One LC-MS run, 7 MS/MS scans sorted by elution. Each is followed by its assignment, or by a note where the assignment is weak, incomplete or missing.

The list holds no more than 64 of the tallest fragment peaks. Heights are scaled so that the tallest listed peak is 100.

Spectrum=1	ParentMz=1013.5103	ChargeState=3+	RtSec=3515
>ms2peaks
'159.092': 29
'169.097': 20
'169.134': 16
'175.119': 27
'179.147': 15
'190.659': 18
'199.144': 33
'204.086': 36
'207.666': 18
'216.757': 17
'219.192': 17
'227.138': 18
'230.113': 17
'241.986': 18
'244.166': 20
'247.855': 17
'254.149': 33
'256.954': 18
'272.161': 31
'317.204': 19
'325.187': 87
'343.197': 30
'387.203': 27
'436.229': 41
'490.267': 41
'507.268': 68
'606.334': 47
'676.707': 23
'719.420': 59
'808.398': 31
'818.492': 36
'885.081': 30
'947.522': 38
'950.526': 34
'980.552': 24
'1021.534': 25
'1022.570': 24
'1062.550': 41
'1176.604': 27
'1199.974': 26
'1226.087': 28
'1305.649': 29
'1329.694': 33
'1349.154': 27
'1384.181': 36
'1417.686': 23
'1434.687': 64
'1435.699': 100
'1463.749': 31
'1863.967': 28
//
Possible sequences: {"[Carbamidomethyl]-ITAFVPRDGSLNYIEENDEVLVAGFGR": "75%"}
Identified fragments: 175.119 is y1 | 436.229 is y4 | 507.268 is y5 | 606.334 is y6 | 719.420 is y7 | 818.492 is y8 | 947.522 is y9 | 1062.550 is y10 | 1176.604 is y11 | 1305.649 is y12 | 1434.687 is y13 | 1384.181 is y25^2 | 272.161 is b2 | 343.197 is b3 | 490.267 is b4 | 254.149 is b2-H2O | 325.187 is b3-H2O | 244.166 is a2 | 1435.699 is y13 M+1

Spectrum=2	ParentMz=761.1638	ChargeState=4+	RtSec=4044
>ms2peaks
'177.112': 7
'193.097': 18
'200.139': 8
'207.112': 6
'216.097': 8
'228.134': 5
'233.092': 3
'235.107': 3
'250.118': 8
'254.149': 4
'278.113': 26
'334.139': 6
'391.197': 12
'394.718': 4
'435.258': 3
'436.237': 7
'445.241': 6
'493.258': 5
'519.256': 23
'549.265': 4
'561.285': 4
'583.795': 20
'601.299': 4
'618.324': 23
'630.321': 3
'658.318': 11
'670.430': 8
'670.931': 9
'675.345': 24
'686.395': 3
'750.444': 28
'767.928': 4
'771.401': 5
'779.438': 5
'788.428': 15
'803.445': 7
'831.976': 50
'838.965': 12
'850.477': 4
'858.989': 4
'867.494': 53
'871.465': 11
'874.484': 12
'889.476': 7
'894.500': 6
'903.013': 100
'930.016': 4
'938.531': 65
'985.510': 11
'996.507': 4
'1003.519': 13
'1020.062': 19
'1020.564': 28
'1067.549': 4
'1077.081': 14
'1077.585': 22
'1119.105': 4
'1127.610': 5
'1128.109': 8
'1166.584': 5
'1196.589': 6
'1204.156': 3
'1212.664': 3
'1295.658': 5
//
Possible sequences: {"[Carbamidomethyl]-YGIQVGLTNYAAAYC[Carbamidomethyl]TGLLVARRVLNK": "75%"}
Identified fragments: 670.430 is y12^2 | 750.444 is y13^2 | 831.976 is y14^2 | 867.494 is y15^2 | 903.013 is y16^2 | 938.531 is y17^2 | 1020.062 is y18^2 | 1077.081 is y19^2 | 1127.610 is y20^2 | 1212.664 is y22^2 | 278.113 is b2 | 391.197 is b3 | 519.256 is b4 | 618.324 is b5 | 675.345 is b6 | 788.428 is b7 | 889.476 is b8 | 1003.519 is b9 | 1166.584 is b10 | 858.989 is y15-NH3^2 | 894.500 is y16-NH3^2 | 930.016 is y17-NH3^2 | 1204.156 is y22-NH3^2 | 601.299 is b5-NH3 | 658.318 is b6-NH3 | 771.401 is b7-NH3 | 871.465 is b8-H2O | 985.510 is b9-H2O | 193.097 is a1 | 250.118 is a2 | 200.139 is internal QV-CO | 207.112 is internal YA-CO | 216.097 is internal TN | 228.134 is internal QV | 235.107 is internal YA | 670.931 is y12^2 M+1 | 1020.564 is y18^2 M+1 | 1077.585 is y19^2 M+1 | 1128.109 is y20^2 M+1

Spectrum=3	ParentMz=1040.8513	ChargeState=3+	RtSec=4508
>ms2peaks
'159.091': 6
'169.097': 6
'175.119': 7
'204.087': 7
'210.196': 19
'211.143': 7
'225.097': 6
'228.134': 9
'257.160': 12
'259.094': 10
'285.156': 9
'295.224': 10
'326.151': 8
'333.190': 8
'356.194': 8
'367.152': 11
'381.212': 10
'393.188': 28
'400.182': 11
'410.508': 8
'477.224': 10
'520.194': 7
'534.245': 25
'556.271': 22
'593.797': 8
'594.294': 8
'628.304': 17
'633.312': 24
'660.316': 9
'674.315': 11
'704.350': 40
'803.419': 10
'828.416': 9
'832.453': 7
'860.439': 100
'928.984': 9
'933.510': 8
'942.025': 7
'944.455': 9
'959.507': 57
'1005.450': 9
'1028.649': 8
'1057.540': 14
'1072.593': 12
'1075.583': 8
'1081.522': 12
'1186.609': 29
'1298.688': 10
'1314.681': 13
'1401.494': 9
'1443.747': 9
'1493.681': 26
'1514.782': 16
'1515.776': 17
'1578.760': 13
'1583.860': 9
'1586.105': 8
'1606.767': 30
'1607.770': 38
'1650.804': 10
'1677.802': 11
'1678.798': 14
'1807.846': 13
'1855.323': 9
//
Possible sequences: {"[Carbamidomethyl]-NLDPQRYIEC[Carbamidomethyl]FIAEQNLVGVAVGAAC[Carbamidomethyl]R": "60%"}
Identified fragments: 175.119 is y1 | 477.224 is y4 | 534.245 is y5 | 633.312 is y6 | 704.350 is y7 | 803.419 is y8 | 860.439 is y9 | 959.507 is y10 | 1072.593 is y11 | 1314.681 is y13 | 1443.747 is y14 | 1514.782 is y15 | 285.156 is b2 | 400.182 is b3 | 944.455 is b7 | 1057.540 is b8 | 593.797 is b9^2 | 1493.681 is b11 | 1606.767 is b12 | 1677.802 is b13 | 1081.522 is b17^2 | 257.160 is a2 | 228.134 is internal NL | 356.194 is internal QNL | 594.294 is b9^2 M+1 | 1515.776 is y15 M+1 | 1607.770 is b12 M+1 | 1678.798 is b13 M+1

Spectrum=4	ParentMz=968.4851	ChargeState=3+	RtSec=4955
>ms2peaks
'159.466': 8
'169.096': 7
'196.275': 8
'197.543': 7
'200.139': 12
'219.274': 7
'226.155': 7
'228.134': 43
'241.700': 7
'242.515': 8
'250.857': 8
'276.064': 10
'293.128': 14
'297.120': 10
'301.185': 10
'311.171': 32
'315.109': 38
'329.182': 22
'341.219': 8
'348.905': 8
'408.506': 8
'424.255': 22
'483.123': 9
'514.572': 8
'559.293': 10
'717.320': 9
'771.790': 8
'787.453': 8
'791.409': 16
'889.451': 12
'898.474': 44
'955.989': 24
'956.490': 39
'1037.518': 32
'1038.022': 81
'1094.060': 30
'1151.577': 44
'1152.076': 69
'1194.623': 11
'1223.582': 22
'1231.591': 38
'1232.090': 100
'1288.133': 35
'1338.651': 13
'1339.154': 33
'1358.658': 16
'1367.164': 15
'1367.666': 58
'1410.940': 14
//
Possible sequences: {"[Carbamidomethyl]-LGTLC[Carbamidomethyl]DLYDTLSITQSVIFC[Carbamidomethyl]NTRR": "40%"}
Identified fragments: 791.409 is y13^2 | 898.474 is y15^2 | 955.989 is y16^2 | 1037.518 is y17^2 | 1094.060 is y18^2 | 1151.577 is y19^2 | 1231.591 is y20^2 | 1288.133 is y21^2 | 1338.651 is y22^2 | 1367.164 is y23^2 | 228.134 is b2 | 329.182 is b3 | 717.320 is b6 | 1358.658 is y23-NH3^2 | 311.171 is b3-H2O | 424.255 is b4-H2O | 200.139 is a2 | 301.185 is a3 | 276.064 is internal C[Carbamidomethyl]D | 956.490 is y16^2 M+1 | 1152.076 is y19^2 M+1 | 1232.090 is y20^2 M+1 | 1339.154 is y22^2 M+1

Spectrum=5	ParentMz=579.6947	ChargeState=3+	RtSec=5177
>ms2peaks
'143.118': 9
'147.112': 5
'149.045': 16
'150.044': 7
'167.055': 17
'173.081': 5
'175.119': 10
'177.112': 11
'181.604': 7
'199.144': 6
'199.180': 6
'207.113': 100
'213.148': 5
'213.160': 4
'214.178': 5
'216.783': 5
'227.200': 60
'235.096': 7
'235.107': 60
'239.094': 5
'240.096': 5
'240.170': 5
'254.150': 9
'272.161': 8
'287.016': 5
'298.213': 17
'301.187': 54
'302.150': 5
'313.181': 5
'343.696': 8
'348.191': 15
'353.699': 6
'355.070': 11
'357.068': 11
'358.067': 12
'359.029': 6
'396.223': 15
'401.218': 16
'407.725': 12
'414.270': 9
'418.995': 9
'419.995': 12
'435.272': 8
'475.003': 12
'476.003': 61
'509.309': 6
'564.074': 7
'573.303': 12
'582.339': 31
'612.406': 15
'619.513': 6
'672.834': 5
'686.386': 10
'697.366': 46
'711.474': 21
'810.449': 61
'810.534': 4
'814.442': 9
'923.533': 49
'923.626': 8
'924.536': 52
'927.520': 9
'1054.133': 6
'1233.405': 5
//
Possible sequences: {"[Carbamidomethyl]-ITFPGLQLVVVVLPGK": "70%"}
Identified fragments: 147.112 is y1 | 301.187 is y3 | 414.270 is y4 | 612.406 is y6 | 711.474 is y7 | 810.534 is y8 | 923.626 is y9 | 272.161 is b2 | 573.303 is b5 | 686.386 is b6 | 814.442 is b7 | 927.520 is b8 | 254.150 is b2-H2O | 401.218 is b3-H2O | 143.118 is a1

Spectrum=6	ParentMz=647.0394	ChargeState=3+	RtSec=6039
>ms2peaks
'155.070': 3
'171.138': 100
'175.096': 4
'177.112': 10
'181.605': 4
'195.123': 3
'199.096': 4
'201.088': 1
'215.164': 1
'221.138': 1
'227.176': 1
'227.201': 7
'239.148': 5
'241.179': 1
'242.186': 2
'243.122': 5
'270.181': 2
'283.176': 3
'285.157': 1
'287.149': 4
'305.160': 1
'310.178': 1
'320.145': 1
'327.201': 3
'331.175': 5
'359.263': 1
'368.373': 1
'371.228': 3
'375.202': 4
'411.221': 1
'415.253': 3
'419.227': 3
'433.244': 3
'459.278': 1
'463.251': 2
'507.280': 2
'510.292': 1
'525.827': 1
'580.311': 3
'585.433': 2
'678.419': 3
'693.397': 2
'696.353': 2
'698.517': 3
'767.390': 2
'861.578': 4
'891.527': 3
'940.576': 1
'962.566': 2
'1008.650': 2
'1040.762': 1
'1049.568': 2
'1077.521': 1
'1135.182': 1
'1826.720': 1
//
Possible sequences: {"APIAEVDAYFYLLLLVK picked at isotope +1": "90%"}
Identified fragments: 359.263 is y3 | 585.433 is y5 | 698.517 is y6 | 861.578 is y7 | 1008.650 is y8 | 696.353 is b7 | 767.390 is b8 | 1077.521 is b10

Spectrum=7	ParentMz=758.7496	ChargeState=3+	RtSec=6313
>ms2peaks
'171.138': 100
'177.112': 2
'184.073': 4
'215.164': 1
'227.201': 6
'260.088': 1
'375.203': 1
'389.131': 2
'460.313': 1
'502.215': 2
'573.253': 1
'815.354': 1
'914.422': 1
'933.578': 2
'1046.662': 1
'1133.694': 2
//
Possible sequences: {"[Carbamidomethyl]-SDELAQNVNLSINFLVSLLK": "35%"}
Identified fragments: 460.313 is y4 | 933.578 is y8 | 1046.662 is y9 | 1133.694 is y10 | 260.088 is b2 | 389.131 is b3 | 502.215 is b4 | 573.253 is b5 | 815.354 is b7 | 914.422 is b8

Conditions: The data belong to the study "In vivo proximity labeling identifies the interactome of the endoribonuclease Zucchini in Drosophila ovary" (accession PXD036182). The sample under study is from Drosophila melanogaster. The sample: material: ovary; extract: streptavidin-enriched biotinylated peptides. The protease here was trypsin. Peptides were fragmented with HCD and the spectra were recorded on Orbitrap Eclipse.